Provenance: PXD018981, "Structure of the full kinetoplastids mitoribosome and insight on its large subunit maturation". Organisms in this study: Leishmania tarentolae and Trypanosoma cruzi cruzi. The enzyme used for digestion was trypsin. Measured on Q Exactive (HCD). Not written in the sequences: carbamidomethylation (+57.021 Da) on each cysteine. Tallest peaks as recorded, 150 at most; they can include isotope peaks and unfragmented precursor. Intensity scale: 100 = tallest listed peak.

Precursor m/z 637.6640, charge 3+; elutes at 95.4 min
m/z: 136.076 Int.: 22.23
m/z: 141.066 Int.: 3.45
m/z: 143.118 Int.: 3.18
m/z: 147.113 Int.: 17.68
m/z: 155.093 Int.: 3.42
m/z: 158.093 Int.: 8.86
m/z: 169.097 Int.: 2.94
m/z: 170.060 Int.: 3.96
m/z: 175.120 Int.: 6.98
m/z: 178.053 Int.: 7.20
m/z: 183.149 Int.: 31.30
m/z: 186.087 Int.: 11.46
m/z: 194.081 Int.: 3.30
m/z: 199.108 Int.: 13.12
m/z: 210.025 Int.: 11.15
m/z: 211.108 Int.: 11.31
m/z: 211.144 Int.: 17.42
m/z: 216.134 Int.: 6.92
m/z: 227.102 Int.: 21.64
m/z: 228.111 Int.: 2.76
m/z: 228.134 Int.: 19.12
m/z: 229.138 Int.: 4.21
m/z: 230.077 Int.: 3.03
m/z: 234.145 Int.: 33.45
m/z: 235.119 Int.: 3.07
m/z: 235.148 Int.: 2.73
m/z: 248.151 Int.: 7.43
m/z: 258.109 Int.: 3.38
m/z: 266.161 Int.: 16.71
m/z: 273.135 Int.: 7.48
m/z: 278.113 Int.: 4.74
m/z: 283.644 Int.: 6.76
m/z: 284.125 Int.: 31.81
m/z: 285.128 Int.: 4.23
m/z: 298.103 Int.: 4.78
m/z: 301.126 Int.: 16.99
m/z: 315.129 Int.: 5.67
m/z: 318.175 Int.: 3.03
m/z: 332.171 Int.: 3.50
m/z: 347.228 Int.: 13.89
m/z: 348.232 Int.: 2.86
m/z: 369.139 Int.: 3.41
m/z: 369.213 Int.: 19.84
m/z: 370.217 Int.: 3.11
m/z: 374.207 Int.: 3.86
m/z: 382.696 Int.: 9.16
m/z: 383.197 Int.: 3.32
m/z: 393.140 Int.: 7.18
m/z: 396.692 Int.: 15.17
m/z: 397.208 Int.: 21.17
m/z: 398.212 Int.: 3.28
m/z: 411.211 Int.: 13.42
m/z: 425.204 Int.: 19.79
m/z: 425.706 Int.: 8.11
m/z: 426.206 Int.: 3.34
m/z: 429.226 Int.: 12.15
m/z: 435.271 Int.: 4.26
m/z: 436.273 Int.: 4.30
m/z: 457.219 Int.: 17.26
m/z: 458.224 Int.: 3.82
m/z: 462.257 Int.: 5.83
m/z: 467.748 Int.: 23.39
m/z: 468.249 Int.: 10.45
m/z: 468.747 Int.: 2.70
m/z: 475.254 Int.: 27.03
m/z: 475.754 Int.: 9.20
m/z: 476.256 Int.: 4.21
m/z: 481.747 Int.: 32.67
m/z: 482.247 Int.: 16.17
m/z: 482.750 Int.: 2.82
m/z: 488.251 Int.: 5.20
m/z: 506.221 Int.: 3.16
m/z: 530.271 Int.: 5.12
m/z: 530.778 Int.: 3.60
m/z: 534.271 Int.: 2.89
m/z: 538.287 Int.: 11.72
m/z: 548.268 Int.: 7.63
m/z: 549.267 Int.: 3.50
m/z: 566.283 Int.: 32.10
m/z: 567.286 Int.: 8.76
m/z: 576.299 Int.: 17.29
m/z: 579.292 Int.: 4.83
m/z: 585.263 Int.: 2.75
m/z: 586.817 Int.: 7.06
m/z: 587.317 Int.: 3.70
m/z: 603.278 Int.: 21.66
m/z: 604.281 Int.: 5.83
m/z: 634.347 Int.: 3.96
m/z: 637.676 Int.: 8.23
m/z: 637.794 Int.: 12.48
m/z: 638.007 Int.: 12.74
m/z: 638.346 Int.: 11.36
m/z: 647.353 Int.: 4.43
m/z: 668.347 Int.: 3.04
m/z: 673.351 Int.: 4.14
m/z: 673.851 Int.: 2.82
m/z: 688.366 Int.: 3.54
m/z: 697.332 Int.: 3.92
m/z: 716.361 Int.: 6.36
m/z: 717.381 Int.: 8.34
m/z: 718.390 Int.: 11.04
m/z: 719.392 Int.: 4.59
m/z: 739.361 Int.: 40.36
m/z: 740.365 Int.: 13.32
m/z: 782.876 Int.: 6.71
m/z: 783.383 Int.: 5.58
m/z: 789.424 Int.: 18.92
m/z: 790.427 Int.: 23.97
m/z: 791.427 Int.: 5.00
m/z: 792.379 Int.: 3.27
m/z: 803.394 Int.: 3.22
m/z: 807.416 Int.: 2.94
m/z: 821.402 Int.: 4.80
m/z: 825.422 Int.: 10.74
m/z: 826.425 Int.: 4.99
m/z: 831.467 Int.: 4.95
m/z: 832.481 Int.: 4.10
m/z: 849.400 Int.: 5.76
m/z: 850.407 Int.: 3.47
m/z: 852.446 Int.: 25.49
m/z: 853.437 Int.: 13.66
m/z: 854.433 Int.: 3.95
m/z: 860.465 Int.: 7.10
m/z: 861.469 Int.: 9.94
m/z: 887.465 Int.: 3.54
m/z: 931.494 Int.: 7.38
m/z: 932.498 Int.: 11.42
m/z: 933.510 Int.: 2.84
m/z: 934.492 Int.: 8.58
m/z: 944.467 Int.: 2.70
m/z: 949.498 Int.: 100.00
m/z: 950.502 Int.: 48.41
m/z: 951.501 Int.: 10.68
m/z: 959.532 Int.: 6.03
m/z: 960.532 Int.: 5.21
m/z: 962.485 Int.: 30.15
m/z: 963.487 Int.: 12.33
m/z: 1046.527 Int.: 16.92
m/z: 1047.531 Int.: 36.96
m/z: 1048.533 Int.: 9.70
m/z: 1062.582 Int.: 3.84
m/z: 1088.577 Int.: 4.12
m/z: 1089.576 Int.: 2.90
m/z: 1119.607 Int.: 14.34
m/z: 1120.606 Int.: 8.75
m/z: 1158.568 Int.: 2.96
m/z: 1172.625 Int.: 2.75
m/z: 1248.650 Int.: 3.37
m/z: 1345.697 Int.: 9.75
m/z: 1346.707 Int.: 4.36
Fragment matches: 136.08 (immonium Y), 147.11 (y1+), 183.15 (internal-LP-CO), 199.11 (internal-PE-CO), 211.14 (internal-LP), 216.13 (y2-H2O+), 227.10 (internal-PE), 230.08 (internal-ND), 234.15 (y2+), 235.12 (internal-HP), 235.15 (y2+ M+1), 248.15 (b2-H2O+), 266.16 (b2+), 278.11 (internal-YN), 283.64 (b4++), 284.13 (internal-PEG), 285.13 (internal-PEG M+1), 332.17 (b5++), 347.23 (y3+), 348.23 (y3+ M+1), 374.21 (internal-PLY), 393.14 (internal-YND), 396.69 (b6++), 397.21 (internal-PEGL), 398.21 (internal-PEGL M+1), 411.21 (b3-H2O+), 425.20 (b7++), 425.71 (b7++ M+1), 426.21 (b7++ M+2), 429.23 (b3+), 462.26 (y4+), 475.25 (y8++), 475.75 (y8++ M+1), 476.26 (y8++ M+2), 481.75 (b8++), 482.25 (b8++ M+1), 482.75 (b8++ M+2), 488.25 (internal-PLYN), 506.22 (internal-LYND), 530.27 (b9++), 538.29 (a4+), 548.27 (b4-H2O+), 549.27 (b4-H2O+ M+1), 566.28 (b4+), 567.29 (b4+ M+1), 576.30 (y5+), 586.82 (b10++), 587.32 (b10++ M+1), 603.28 (internal-PLYND), 604.28 (internal-PLYND M+1), 668.35 (b11++), 673.35 (y12++), 673.85 (y12++ M+1), 716.36 (b12-H2O++), 739.36 (y6+), 740.37 (y6+ M+1), 782.88 (b13++), 783.38 (b13++ M+1), 792.38 (b6+), 821.40 (a7+), 849.40 (b7+), 850.41 (b7+ M+1), 852.45 (y7+), 887.47 (y15++), 931.49 (y8-H2O+), 934.49 (a8+), 944.47 (b8-H2O+), 949.50 (y8+), 950.50 (y8+ M+1), 951.50 (y8+ M+2), 962.49 (b8+), 963.49 (b8+ M+1), 1062.58 (y9+), 1119.61 (y10+), 1120.61 (y10+ M+1), 1172.63 (b10+), 1248.65 (y11+), 1345.70 (y12+), 1346.71 (y12+ M+1)
ID: HKYHPEGLPLYNDLSK
How sure: 0.99
Modifications: none
Calculated mass: 1909.9686 Da
Error: +0.8 ppm
Bonds covered: 15 of 15
From protein: 50s ribosomal protein L13-like protein (LtaPh_3436000, A0A640KTI1)
Observed mass: 1909.970 Da
Residues the ladder does not order: none